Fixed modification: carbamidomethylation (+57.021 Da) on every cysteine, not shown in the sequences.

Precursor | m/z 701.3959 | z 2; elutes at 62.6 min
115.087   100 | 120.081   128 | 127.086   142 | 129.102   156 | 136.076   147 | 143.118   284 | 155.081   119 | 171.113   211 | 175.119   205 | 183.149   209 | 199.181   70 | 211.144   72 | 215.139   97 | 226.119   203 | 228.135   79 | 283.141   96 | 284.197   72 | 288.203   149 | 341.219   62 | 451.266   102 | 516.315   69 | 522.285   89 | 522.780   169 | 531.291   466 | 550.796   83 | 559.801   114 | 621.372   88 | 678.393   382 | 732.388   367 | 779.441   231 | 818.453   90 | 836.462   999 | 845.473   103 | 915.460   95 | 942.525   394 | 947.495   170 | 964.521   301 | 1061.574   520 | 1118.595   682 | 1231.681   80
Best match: GLLGPQGTGGLYIR, probability 95%
Modifications: none
Calculated monoisotopic mass: 1400.7776 Da
Error: -0.3 ppm
Share of listed intensity explained: 77%
Bonds covered: 11 of 13
Observed mass: 1400.777 Da
Residues whose order the peaks leave open: G1-L2, G10-L11
Fragment matches: y1 at 175.119, y2 at 288.203, y3 at 451.266, y5 at 621.372, y6 at 678.393, y7 at 779.441, y8 at 836.462, y9 at 964.521, y10 at 1061.574, y10^2+ at 531.291, y11 at 1118.595, y11^2+ at 559.801, y12 at 1231.681, b2 at 171.113, b3 at 284.197, b4 at 341.219, y8-H2O at 818.453, y9-NH3 at 947.495, y10-H2O^2+ at 522.285, y10-NH3^2+ at 522.780, y11-H2O^2+ at 550.796, a2 at 143.118, internal-GP-CO at 127.086, internal-GP at 155.081, internal-PQ at 226.119, internal-GGL at 228.135, internal-GPQ at 283.141, imm. Y at 136.076
Probably mixed in: GAEM[Oxidation]AKPTLLEPISEVEIR, 3+, precursor 700.37. Ions: y4 at 516.315, y6 at 732.388, y7 at 845.473, b9 at 915.460, y8 at 942.525

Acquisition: Proteolytic enzyme: trypsin. Peptides were fragmented with HCD and the spectra were recorded on Orbitrap Exploris 480.